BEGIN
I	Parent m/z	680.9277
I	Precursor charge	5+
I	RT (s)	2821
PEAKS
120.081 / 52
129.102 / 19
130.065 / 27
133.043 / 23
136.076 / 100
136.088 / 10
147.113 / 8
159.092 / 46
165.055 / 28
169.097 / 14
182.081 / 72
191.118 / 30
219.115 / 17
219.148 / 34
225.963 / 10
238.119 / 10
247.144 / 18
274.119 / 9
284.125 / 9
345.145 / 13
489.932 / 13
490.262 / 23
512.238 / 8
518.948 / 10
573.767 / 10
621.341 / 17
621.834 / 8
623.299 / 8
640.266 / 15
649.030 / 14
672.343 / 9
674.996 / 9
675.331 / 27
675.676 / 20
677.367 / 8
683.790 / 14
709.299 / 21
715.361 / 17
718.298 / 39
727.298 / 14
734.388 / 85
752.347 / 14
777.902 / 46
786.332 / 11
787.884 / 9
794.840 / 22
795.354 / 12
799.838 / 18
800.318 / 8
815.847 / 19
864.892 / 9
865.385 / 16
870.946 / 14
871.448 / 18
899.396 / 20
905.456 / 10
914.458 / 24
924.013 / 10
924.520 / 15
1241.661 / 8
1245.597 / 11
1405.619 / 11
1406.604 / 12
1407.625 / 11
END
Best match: AFQFVETHGEVC(cam)PASWSPESPTIKPTPEGSK, 0.90
Mods: carbamidomethylation on C12
Calculated monoisotopic mass: 3399.6082 Da
Precursor error: -1.8 ppm
Matched intensity: 39%
Ions assigned: {"120.081": "F immonium", "129.102": "y1-H2O", "133.043": "C(cam) immonium", "147.113": "y1", "159.092": "W immonium", "191.118": "a2", "219.115": "b2", "284.125": "int PEG", "489.932": "y14(3+)", "512.238": "int PESPT", "573.767": "b10(2+)", "621.341": "y12(2+)", "623.299": "b11(2+)", "715.361": "y7", "734.388": "y14(2+)", "777.902": "y15(2+)", "870.946": "y16(2+)", "871.448": "y16(2+) M+1", "905.456": "y17-H2O(2+)", "914.458": "y17(2+)", "1241.661": "y12", "1245.597": "b11", "1405.619": "b12"}

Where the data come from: The analysed material came from Scophthalmus maximus. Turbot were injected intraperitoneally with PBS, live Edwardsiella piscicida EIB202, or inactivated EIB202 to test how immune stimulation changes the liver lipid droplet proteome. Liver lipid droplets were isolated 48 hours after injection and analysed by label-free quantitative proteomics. Conditions of this sample: material: liver lipid droplets; time: 48 hours post-injection; treatment: PBS injection (control). Digestion protease: trypsin. Acquired on Q Exactive HF with HCD.